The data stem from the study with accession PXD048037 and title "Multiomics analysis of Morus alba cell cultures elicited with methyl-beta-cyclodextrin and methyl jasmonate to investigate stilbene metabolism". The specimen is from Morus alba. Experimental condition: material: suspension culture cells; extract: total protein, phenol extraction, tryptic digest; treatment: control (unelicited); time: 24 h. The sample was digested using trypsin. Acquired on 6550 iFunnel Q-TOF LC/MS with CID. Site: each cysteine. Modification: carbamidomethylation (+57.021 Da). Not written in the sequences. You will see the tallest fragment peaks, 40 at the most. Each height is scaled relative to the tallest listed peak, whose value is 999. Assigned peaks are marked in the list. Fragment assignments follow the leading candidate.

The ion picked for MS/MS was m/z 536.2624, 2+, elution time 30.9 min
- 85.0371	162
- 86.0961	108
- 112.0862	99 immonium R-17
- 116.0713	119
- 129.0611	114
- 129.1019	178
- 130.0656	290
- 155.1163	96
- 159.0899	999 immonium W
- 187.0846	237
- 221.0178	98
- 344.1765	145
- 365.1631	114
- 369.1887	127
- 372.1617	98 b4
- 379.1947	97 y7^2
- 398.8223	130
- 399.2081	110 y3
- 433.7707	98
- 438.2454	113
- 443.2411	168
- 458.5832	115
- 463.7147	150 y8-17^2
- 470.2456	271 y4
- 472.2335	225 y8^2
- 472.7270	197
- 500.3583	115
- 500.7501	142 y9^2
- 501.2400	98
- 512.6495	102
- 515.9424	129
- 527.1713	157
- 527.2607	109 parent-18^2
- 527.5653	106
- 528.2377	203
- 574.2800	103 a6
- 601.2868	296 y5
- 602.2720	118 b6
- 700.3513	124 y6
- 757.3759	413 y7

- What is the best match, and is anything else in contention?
  AGWGVMASHR
P(correct): 99%

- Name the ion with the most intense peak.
  For m/z 159.0899, the assignment is immonium W: the immonium ion of tryptophan.

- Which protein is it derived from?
  phosphopyruvate hydratase (L484_003561, W9RDF9, Morus notabilis), residues 372 to 381 (shared; other genes: 1).

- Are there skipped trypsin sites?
  Zero.

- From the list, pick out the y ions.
  y3, y4, y5, y6, y7, y8 and y9.